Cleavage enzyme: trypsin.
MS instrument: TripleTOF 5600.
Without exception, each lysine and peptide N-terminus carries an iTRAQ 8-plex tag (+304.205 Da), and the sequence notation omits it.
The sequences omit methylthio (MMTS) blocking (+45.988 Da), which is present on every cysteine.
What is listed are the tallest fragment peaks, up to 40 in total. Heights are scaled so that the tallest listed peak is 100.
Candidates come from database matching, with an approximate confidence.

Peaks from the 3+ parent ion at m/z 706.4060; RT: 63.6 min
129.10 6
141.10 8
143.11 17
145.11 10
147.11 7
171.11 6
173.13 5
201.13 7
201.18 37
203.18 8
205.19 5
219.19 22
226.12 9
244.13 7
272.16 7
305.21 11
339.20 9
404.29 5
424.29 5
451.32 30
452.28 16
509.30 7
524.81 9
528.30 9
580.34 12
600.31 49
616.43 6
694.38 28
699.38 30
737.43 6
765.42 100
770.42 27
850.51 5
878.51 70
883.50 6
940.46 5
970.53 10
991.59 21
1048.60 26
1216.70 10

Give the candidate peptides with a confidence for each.
FGANAILGVSLAVCK, firm

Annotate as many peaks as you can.
451.32: y1, 600.31: y2, 699.38: y3, 770.42: y4, 883.50: y5, 970.53: y6, 452.28: b1, 509.30: b2, 580.34: b3, 694.38: b4, 765.42: b5, 878.51: b6, 991.59: b7, 1048.60: b8, 1216.70: b10-H2O, 424.29: a1, 850.51: a6, 171.11: int(LG), 201.13: int(SL), 244.13: int(GVS), 272.16: int(SLA), 305.21: cleaved tag

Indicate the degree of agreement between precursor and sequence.
The computed m/z is 706.4072; the error is therefore -1.7 ppm.

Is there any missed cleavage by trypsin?
None.